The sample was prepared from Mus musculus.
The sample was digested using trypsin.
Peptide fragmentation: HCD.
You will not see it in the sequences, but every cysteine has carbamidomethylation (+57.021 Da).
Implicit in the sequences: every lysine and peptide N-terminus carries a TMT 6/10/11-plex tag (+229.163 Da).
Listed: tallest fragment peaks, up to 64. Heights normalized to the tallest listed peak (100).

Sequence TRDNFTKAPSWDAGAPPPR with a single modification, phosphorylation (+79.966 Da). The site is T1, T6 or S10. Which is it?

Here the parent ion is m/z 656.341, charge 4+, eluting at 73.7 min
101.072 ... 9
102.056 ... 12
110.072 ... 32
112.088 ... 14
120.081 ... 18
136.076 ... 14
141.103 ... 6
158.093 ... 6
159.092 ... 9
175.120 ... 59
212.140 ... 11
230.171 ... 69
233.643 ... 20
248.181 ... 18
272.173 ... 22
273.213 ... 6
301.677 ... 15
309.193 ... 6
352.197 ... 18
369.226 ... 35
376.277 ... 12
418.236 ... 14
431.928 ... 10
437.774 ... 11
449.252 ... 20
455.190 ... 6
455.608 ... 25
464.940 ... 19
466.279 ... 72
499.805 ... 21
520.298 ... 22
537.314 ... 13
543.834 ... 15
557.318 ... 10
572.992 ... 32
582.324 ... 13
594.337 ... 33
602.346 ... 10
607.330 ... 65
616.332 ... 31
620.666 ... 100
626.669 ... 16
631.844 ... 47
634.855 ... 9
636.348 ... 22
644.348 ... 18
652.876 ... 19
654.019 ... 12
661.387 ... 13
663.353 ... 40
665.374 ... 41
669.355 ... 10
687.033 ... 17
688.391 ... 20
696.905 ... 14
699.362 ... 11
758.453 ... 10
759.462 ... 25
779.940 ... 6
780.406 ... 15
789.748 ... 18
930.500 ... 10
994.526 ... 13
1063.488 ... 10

The fragment evidence, b8(3+) at 464.940, b7(2+) at 661.387 and b8(2+) at 696.905, agrees with S10 but not with T6. Checked against b3(2+) at 301.677, b8(3+) at 464.940 and b8(2+) at 696.905: S10 fits, no fit for T1. The modification is located at S10, i.e. TRDNFTKAPS[Phospho]WDAGAPPPR.

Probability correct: 99%
Peaks accounted for:
m/z 112.088: imm R-NH3
m/z 120.081: imm F
m/z 158.093: y1-NH3
m/z 159.092: imm W
m/z 175.120: y1
m/z 230.171: tag ion
m/z 233.643: y4(2+)
m/z 272.173: y2
m/z 301.677: b3(2+)
m/z 352.197: y3-NH3
m/z 369.226: y3
m/z 449.252: y4-NH3
m/z 464.940: b8(3+)
m/z 466.279: y4
m/z 537.314: y5
m/z 594.337: y6
m/z 602.346: b3
m/z 631.844: prec-H3PO4(4+)
m/z 652.876: b7-NH3(2+)
m/z 661.387: b7(2+)
m/z 665.374: y7
m/z 688.391: b8-NH3(2+)
m/z 696.905: b8(2+)
m/z 699.362: b4-NH3
m/z 779.940: b10-H3PO4(2+)
m/z 780.406: y8
m/z 930.500: b12-H3PO4(2+)
m/z 994.526: b14-H3PO4(2+)